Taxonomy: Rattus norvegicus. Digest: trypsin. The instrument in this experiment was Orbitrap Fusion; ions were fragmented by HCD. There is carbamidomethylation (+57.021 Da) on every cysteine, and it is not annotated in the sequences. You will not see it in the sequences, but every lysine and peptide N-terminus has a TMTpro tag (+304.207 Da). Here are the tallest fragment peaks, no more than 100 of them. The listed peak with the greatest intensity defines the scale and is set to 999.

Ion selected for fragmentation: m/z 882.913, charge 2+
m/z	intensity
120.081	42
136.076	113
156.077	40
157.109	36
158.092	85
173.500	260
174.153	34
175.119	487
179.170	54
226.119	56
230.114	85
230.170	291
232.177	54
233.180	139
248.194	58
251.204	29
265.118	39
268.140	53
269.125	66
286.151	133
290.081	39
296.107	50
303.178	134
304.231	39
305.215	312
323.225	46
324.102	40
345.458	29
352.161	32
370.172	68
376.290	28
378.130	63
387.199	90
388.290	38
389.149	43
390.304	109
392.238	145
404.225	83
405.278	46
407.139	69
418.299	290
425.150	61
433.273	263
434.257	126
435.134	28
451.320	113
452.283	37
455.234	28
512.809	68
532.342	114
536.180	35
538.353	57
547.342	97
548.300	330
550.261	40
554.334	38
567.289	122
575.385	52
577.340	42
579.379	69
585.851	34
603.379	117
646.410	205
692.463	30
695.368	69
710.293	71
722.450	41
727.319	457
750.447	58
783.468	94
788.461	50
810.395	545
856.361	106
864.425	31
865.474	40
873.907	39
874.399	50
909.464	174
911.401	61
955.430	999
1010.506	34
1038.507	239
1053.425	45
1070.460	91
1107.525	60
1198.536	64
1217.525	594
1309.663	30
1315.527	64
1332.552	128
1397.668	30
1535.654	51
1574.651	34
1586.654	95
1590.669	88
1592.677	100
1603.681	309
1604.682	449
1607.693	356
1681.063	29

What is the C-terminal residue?
Arginine, i.e. R.

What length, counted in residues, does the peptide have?
Residue count: 11.

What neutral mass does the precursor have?
First m/z − 1.00728, then × 2: 1763.811 Da.

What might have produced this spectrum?
QDFDVECYTQR (firm, 99%)

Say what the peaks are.
120.081 = immonium F, 136.076 = immonium Y, 157.109 = y1-H2O, 158.092 = y1-NH3, 175.119 = y1, 230.114 = int. TQ, 265.118 = int. YT, 286.151 = y2-NH3, 290.081 = int. EC, 296.107 = int. CY-CO, 303.178 = y2, 305.215 = tag ion, 324.102 = int. CY, 378.130 = int. DFD, 387.199 = y3-NH3, 389.149 = int. VEC, 404.225 = y3, 405.278 = a1, 407.139 = int. CYT-H2O, 425.150 = int. CYT, 433.273 = b1, 548.300 = b2, 550.261 = y4-NH3, 567.289 = y4, 695.368 = b3, 710.293 = y5-NH3, 727.319 = y5, 810.395 = b4, 856.361 = y6, 873.907 = p-H2O^2, 874.399 = p-NH3^2, 909.464 = b5, 955.430 = y7, 1010.506 = a6, 1038.507 = b6, 1053.425 = y8-NH3, 1070.460 = y8, 1198.536 = b7, 1217.525 = y9, 1315.527 = y10-NH3, 1332.552 = y10

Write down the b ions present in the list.
b1, b2, b3, b4, b5, b6 and b7.

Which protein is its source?
CRK SH3-binding GNRP (Rapgef1, F1M8L9), residues 337 to 347 (other genes whose proteins hold it: 1).